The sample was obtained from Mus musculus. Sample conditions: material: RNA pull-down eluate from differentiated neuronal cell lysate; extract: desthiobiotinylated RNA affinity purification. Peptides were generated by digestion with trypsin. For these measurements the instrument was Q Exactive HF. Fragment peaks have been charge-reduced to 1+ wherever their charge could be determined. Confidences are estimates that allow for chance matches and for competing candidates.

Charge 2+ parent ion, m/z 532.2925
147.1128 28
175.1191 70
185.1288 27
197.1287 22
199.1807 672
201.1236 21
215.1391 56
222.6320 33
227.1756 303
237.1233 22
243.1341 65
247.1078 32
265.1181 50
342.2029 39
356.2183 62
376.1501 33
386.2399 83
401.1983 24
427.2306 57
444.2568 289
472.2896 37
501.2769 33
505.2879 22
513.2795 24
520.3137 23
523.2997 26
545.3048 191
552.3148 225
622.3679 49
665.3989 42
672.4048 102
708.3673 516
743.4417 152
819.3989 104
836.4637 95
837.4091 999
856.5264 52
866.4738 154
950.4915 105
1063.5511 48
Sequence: LLEYTPTAR
Confidence in the match: firm, 99%
Calculated mass: 1062.5710 Da
Error: -0.5 ppm
Share of listed intensity explained: 73%
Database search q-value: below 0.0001
Protein match: Glycogen synthase kinase-3 beta (Gsk3b, Q9WV60)
Protein's organism: Mus musculus
Observed mass: 1062.570 Da
Residues whose order the peaks leave open: P6-A8
Peak labels:
  837.4091 y7
  199.1807 a2
  708.3673 y6
  227.1756 b2
  444.2568 y4
  545.3048 y5
  950.4915 y8
  819.3989 y7-H2O
  175.1191 y1
  243.1341 internal LE
  356.2183 b3
  427.2306 y4-NH3
  215.1391 internal LE-CO
  265.1181 internal YT
  222.6320 y4²⁺
  247.1078 internal YT-H2O
  237.1233 internal YT-CO